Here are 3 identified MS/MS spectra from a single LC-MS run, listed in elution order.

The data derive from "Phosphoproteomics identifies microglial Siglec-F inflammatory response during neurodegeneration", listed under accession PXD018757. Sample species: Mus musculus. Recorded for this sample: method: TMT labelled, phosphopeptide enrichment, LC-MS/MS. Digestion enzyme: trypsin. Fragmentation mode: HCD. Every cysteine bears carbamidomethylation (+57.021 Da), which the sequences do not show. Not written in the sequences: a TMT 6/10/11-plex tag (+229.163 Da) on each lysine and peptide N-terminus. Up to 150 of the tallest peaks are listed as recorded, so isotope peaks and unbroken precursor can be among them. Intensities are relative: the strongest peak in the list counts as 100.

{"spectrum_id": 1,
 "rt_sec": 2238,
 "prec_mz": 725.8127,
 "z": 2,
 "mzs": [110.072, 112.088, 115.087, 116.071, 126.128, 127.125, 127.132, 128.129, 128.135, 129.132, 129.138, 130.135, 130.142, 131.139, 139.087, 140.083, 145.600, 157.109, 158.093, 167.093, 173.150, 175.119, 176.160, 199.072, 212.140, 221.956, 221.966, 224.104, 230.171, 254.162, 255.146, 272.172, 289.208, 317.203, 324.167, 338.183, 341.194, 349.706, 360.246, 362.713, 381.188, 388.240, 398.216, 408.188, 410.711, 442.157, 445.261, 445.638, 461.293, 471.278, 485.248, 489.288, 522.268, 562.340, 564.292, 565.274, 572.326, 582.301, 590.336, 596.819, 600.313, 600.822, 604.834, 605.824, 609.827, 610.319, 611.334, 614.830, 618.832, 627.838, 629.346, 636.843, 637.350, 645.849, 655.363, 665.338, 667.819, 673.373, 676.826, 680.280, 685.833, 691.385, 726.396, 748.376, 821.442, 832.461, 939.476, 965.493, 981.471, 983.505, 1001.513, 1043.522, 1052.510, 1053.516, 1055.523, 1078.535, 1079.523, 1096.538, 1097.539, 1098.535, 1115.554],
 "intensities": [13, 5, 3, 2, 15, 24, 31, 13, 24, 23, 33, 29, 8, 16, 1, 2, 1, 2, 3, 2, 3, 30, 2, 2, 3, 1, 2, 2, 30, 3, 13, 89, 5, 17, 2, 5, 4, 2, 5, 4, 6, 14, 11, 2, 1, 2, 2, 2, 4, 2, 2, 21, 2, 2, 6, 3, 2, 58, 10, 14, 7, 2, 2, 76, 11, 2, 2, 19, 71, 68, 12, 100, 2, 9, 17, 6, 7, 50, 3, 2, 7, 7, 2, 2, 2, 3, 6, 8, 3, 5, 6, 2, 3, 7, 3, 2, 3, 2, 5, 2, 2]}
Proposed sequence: SATTT(+79.97)PSGS(+79.97)PR
ID confidence: near certain, 98%
Competing matches: -
What each peak is: 272.172 (y2); 582.301 (y6-98); 673.373 (b5-98); 129.138 (tag reporter); 127.132 (tag reporter); 175.119 (y1); 230.171 (cleaved tag); 130.135 (tag reporter); 127.125 (tag reporter); 128.135 (tag reporter); 129.132 (tag reporter); 489.288 (b3); 317.203 (b1); 131.139 (tag reporter); 126.128 (tag reporter); 388.240 (b2); 128.129 (tag reporter); 255.146 (y2-17); 398.216 (y4-98); 590.336 (b4); 130.142 (tag reporter); 112.088 (imm(R-17)); 289.208 (a1); 360.246 (a2); 341.194 (y3-98); 461.293 (a3); 158.093 (y1-17); 254.162 (y2-18); 676.826 (precursor-98^2); 562.340 (a4); 572.326 (b4-18); 485.248 (y5-98); 471.278 (b3-18); 680.280 (y6); 157.109 (y1-18)

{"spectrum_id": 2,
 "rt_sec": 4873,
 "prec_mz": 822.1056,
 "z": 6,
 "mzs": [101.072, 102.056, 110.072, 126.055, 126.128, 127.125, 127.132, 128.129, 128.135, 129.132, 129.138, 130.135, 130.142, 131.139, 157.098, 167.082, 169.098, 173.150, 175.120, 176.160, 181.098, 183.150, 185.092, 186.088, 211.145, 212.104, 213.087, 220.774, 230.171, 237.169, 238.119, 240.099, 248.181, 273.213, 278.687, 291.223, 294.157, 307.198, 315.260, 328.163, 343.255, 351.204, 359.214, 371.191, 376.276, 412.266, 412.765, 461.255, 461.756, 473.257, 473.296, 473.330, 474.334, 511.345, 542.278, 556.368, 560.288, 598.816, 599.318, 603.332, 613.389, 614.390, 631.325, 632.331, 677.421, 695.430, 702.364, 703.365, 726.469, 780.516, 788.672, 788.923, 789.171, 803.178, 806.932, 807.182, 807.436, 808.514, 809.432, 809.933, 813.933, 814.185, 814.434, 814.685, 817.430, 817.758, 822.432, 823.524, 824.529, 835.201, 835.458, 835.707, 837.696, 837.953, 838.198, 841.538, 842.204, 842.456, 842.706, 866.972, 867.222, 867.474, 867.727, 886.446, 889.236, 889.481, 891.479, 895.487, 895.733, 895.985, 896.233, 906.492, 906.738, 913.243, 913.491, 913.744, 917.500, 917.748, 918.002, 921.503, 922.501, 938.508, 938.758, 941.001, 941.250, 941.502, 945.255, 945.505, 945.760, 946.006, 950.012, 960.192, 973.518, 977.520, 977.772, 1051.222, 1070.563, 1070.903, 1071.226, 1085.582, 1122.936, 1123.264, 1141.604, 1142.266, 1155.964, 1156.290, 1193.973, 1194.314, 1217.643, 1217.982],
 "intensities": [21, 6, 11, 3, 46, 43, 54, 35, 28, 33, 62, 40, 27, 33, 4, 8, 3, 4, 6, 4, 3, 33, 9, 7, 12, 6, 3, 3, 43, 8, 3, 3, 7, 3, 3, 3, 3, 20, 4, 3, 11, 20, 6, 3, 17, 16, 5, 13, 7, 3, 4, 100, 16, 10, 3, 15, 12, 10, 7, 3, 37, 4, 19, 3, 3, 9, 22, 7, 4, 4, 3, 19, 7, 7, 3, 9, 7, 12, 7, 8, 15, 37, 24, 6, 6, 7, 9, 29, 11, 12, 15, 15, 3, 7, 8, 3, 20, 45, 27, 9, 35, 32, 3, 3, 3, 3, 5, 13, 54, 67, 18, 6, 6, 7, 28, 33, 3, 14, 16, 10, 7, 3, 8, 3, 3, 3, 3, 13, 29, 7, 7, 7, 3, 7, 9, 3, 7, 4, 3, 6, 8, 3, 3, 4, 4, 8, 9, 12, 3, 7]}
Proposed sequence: ENSAAPSPGRPQSASPAKEEQKSETLVNAQQTPLGT(+79.97)PK
ID confidence: very likely, 90%
Competing matches: -
What each peak is: 473.330 (y2); 129.138 (tag reporter); 127.132 (tag reporter); 126.128 (tag reporter); 230.171 (cleaved tag); 127.125 (tag reporter); 130.135 (tag reporter); 613.389 (y4-98); 128.129 (tag reporter); 129.132 (tag reporter); 131.139 (tag reporter); 128.135 (tag reporter); 130.142 (tag reporter); 702.364 (b5); 101.072 (imm(Q)); 307.198 (y4-98^2); 631.325 (b4); 376.276 (y1); 412.266 (y6-98^2); 474.334 (y2+i); 556.368 (y3-98); 461.255 (y6^2); 560.288 (b3); 921.503 (y6); 598.816 (b10^2); 237.169 (y2^2); 461.756 (y6^2+i); 817.758 (b20^3+i); 599.318 (b10^2+i); 703.365 (b5+i); 922.501 (y6+i); 359.214 (b1); 817.430 (b20^3); 102.056 (imm(E)); 412.765 (y6-98^2+i); 726.469 (y5-98); 614.390 (y4-98+i); 473.257 (b2); 603.332 (a4); 278.687 (y3-98^2); 632.331 (b4+i); 328.163 (int(AQQ)); 1051.222 (b24^3); 886.446 (b7); 542.278 (b3-18)

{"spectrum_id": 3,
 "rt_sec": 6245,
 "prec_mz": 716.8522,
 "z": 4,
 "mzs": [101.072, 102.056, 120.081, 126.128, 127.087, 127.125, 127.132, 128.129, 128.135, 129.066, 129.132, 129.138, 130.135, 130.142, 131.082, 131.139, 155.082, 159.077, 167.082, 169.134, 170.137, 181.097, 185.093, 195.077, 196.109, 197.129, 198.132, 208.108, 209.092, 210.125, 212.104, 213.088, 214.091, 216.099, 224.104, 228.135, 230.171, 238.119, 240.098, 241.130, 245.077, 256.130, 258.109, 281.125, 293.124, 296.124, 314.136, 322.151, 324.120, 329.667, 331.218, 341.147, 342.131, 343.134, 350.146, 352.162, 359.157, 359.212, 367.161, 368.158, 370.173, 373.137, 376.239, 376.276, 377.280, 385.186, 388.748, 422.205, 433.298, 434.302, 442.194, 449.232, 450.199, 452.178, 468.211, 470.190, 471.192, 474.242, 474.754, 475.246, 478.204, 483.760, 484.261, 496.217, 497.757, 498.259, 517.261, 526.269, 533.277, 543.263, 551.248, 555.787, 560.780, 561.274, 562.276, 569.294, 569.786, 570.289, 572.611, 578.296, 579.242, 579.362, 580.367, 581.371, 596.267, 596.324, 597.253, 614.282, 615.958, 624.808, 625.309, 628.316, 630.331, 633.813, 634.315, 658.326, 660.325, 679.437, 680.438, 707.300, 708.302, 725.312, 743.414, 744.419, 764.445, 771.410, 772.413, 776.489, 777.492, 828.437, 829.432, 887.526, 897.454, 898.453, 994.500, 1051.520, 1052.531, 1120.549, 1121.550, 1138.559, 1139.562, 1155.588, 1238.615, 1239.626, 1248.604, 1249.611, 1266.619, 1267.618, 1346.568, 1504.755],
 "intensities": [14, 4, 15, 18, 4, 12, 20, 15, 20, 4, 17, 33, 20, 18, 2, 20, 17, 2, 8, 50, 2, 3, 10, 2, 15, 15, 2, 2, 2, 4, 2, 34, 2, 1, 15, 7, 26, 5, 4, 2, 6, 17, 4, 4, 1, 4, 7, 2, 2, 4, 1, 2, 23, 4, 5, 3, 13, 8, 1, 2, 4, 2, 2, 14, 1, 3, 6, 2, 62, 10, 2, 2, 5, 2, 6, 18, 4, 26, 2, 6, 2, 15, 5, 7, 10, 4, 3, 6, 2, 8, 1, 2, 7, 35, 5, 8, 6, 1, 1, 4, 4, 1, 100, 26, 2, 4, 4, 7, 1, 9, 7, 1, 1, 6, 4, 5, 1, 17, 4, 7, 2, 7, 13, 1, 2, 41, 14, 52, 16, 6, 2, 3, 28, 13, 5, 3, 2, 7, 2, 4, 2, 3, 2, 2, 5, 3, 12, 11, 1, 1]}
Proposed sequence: EDSPLGS(+79.97)PGSQPGTPDEQPVFGK
ID confidence: near certain, 99%
Competing matches: -
What each peak is: 580.367 (y3); 433.298 (y2); 776.489 (y5); 169.134 (int(PV-28)); 771.410 (b5); 561.274 (b3); 213.088 (int(PD)); 129.138 (tag reporter); 897.454 (b7-98); 474.242 (b2); 230.171 (cleaved tag); 581.371 (y3+i); 342.131 (int(PDE)); 128.135 (tag reporter); 127.132 (tag reporter); 130.135 (tag reporter); 131.139 (tag reporter); 126.128 (tag reporter); 470.190 (int(PDEQ)); 130.142 (tag reporter); 679.437 (y4); 155.082 (int(PG)); 129.132 (tag reporter); 256.130 (int(PGT)); 777.492 (y5+i); 128.129 (tag reporter); 120.081 (imm(F)); 197.129 (int(PV)); 101.072 (imm(Q)); 376.276 (y1); 772.413 (b5+i); 743.414 (a5); 898.453 (b7-98+i); 1266.619 (b11-98); 127.125 (tag reporter); 1267.618 (b11-98+i); 434.302 (y2+i); 185.093 (int(SP)); 543.263 (b3-18); 167.082 (int(SP-18)); 359.212 (b1); 314.136 (int(TPD)); 828.437 (b6); 245.077 (int(DE)); 468.211 (int(PGTPD)); 475.246 (b2+i); 388.748 (y5^2); 658.326 (b4); 238.119 (int(PGT-18)); 562.276 (b3+i); 994.500 (b8-98); 296.124 (int(TPD-18)); 597.253 (int(PGTPDE)); 680.438 (y4+i); 102.056 (imm(E)); 370.173 (int(PGSQ)); 240.098 (int(EQ-18)); 258.109 (int(EQ)); 471.192 (int(PDEQ)+i); 343.134 (int(PDE)+i); 1138.559 (b10-98); 127.087 (int(PG-28)); 1051.520 (b9-98); 887.526 (y6-17); 159.077 (int(GT)); 1139.562 (b10-98+i); 131.082 (int(GT-28)); 533.277 (a3); 1052.531 (b9-98+i); 170.137 (int(PV-28)+i); 373.137 (int(DEQ)); 214.091 (int(PD)+i); 198.132 (int(PV)+i); 324.120 (int(PDE-18)); 744.419 (a5+i); 377.280 (y1+i); 331.218 (a1); 630.331 (a4); 216.099 (int(SQ))